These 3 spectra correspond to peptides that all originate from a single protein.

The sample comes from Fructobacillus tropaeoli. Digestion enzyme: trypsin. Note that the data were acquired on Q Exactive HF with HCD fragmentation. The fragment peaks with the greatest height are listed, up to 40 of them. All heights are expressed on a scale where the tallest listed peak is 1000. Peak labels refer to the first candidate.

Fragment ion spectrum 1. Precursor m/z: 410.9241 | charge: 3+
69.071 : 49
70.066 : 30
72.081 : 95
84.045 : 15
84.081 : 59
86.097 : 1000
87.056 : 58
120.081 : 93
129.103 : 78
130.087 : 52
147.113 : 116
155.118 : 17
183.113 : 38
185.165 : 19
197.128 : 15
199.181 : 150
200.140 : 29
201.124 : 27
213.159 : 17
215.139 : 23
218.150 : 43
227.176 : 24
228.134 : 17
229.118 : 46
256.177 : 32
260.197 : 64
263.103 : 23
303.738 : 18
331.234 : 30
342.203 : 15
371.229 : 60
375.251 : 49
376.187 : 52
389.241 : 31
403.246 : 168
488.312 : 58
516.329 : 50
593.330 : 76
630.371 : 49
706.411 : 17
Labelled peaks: 147.113 = y1 | 260.197 = y2 | 389.241 = y3 | 488.312 = y4 | 256.177 = b2 | 403.246 = b3 | 516.329 = b4 | 630.371 = b5 | 129.103 = y1-H2O | 130.087 = y1-NH3 | 371.229 = y3-H2O | 120.081 = b2-NH3++ | 375.251 = a3 | 185.165 = int. IV-CO | 200.140 = int. IN-CO | 201.124 = int. VE-CO | 213.159 = int. IV | 228.134 = int. IN | 229.118 = int. VE | 342.203 = int. IVE | 72.081 = V immonium | 84.045 = E-H2O immonium | 84.081 = K-NH3 immonium | 86.097 = L/I immonium | 87.056 = N immonium
Candidates: {"RVFINIVEIK": "99%"}

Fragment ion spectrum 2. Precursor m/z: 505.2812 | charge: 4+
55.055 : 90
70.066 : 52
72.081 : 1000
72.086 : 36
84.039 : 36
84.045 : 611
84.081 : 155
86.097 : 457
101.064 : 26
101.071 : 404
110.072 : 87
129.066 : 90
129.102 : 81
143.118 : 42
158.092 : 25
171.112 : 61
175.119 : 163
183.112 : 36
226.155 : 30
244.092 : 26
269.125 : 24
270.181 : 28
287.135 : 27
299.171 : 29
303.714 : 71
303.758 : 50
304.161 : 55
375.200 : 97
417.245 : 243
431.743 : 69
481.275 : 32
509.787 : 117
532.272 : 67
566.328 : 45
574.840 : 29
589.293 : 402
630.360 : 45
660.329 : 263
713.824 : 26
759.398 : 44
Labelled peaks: 175.119 = y1 | 304.161 = y2 | 417.245 = y3 | 532.272 = y4 | 589.293 = y5 | 660.329 = y6 | 759.398 = y7 | 226.155 = b2 | 375.200 = b7++ | 431.743 = b8++ | 481.275 = b9++ | 509.787 = b10++ | 566.328 = b11++ | 630.360 = b12++ | 158.092 = y1-NH3 | 287.135 = y2-NH3 | 129.066 = int. AG | 143.118 = int. GL-CO | 171.112 = int. GL | 244.092 = int. AGD | 270.181 = int. LVG | 299.171 = int. GLQ | 70.066 = P immonium | 72.081 = V immonium | 84.045 = E-H2O immonium | 84.081 = K-NH3 immonium | 86.097 = L/I immonium | 101.071 = Q immonium | 110.072 = H immonium
Candidates: {"KPDLSAHLVGLQVAGDLER": "99%"}

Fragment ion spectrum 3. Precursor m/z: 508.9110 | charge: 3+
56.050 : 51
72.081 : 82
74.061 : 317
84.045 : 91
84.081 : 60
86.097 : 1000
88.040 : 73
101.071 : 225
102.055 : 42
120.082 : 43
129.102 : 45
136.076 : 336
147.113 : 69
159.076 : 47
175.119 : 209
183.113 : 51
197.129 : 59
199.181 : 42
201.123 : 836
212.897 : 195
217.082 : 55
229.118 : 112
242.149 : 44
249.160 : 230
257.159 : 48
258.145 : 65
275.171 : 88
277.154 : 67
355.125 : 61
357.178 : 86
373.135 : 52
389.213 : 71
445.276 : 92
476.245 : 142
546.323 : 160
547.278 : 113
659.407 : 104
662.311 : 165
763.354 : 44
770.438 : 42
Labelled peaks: 175.119 = y1 | 389.213 = y3 | 476.245 = y4 | 547.278 = y5 | 662.311 = y6 | 763.354 = y7 | 277.154 = b2 | 249.160 = a2 | 159.076 = int. AS | 217.082 = int. TD | 258.145 = int. ASV | 355.125 = int. EEN-H2O | 357.178 = int. ENL | 373.135 = int. EEN | 72.081 = V immonium | 74.061 = T immonium | 84.045 = E-H2O immonium | 86.097 = L/I immonium | 88.040 = D immonium | 102.055 = E immonium | 136.076 = Y immonium
Candidates: {"YIEENLTDASVDR": "99%"}

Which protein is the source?
Small ribosomal subunit protein uS3 (rpsC, A0A3F3H220).

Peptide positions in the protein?
YIEENLTDASVDR (42-54), RVFINIVEIK (106-115), KPDLSAHLVGLQVAGDLER (116-134).

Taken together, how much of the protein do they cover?
Residues covered: 42; residues in the protein: 222; coverage: 19%.